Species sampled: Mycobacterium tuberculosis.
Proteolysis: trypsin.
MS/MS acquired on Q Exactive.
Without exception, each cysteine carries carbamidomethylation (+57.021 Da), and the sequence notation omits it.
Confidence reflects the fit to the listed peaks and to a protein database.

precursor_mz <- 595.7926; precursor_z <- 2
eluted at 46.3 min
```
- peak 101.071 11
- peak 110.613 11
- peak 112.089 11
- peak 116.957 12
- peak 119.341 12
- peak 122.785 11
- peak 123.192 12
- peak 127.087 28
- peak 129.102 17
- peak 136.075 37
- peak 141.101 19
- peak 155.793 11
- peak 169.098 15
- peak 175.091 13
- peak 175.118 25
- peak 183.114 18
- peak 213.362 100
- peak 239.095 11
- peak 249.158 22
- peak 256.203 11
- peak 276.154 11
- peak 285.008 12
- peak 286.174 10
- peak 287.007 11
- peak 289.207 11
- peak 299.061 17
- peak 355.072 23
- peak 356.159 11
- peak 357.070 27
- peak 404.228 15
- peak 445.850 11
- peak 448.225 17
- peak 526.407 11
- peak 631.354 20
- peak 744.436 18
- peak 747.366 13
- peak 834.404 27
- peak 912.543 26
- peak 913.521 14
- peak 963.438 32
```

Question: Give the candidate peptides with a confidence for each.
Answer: GAVESAIDSWR
Certainty: confident

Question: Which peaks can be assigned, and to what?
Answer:
y8: 963.438
y7: 834.404
y1: 175.118
y3: 448.225
y6: 747.366
a2: 101.071